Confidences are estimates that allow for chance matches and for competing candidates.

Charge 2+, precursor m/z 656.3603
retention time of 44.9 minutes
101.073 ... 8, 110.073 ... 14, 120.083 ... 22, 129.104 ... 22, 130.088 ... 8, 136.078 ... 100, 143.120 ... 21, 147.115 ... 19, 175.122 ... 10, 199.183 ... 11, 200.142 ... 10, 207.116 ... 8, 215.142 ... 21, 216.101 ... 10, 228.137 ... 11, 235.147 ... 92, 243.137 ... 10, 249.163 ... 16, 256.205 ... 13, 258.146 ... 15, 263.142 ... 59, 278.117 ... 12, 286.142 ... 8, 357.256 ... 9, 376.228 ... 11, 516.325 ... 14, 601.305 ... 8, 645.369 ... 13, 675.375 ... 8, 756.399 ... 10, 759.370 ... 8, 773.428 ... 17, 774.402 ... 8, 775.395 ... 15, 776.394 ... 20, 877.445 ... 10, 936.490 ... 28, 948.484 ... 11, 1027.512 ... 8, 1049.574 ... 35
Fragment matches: 101.073 immonium Q, 129.104 y1-H2O+, 130.088 y1-NH3+, 136.078 immonium Y, 147.115 y1+, 215.142 int(EL-CO), 235.147 a2+, 243.137 int(EL), 258.146 y2-NH3+, 263.142 b2+, 376.228 b3+, 516.325 y4+, 645.369 y5+, 756.399 y6-NH3+, 773.428 y6+, 936.490 y7+, 1049.574 y8+
Best candidate: YVLYQELQQK
Chance of being right: 99%
Monoisotopic mass: 1310.6871 Da
Precursor error: +14.5 ppm
Share of listed intensity explained: 64%
Cleavages seen: 6 of 9
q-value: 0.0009
Source protein: AAA family ATPase (RAK27_15585, A0AAW9JU43)
Location: 691-700
Taxon: Carnobacterium maltaromaticum

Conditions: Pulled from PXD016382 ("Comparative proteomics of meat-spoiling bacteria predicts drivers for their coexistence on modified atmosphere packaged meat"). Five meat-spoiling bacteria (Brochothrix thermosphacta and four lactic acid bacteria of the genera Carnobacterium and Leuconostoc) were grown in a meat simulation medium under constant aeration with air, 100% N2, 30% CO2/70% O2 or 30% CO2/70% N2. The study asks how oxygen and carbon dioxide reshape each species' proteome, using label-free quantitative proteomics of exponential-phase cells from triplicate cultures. Conditions of this sample: material: bacterial cells; medium: meat simulation medium; time: exponential growth phase. Proteolysis was carried out with trypsin. Fragmentation by HCD; spectra measured on Q Exactive HF-X.